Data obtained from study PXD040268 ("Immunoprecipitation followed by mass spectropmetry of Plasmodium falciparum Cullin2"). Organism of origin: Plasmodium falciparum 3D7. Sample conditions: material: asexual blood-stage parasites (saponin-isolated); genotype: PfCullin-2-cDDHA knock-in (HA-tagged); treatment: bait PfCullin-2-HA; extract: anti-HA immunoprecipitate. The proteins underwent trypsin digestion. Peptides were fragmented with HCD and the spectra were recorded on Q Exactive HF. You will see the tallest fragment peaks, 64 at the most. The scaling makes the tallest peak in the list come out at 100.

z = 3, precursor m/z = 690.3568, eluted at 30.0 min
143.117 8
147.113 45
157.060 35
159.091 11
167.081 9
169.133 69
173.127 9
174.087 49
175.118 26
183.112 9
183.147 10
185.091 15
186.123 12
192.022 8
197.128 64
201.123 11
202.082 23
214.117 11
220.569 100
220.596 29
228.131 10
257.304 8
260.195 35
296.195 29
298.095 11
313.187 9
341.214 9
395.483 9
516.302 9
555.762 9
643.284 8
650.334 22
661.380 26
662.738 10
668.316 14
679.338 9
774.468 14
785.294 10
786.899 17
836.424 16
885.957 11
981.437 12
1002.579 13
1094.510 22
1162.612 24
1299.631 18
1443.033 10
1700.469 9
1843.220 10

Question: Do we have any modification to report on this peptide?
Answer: Yes, record carbamidomethylation on C7 and carbamidomethylation on C9.

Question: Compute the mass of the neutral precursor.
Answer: The neutral mass is 2068.049 Da, from (m/z − 1.00728) × 3.

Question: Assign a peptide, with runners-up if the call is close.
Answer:
  NSPVVLC(cam)HC(cam)DLLSSNIIK 99%

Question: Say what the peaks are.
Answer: y1+ at 147.113, a2+ at 174.087, b2+ at 202.082, y2+ at 260.195, internal-PVV at 296.195, internal-NII at 341.214, y11++ at 650.334, y6+ at 661.380, y7+ at 774.468, y13++ at 786.899, y14++ at 836.424, y15++ at 885.957, y9+ at 1002.579, y10+ at 1162.612

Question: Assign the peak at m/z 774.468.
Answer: m/z 774.468 is due to y7+, that is, the last 7 residues (LSSNIIK), charge 1+.

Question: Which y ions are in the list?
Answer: y1, y2, y6, y7, y9, y10, y11, y13, y14 and y15.

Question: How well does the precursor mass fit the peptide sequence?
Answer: Computed m/z 690.3555, giving +2.0 ppm error.

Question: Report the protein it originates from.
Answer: ethanolamine kinase (PF3D7_1124600, Q8IIB7), residues 286 to 303.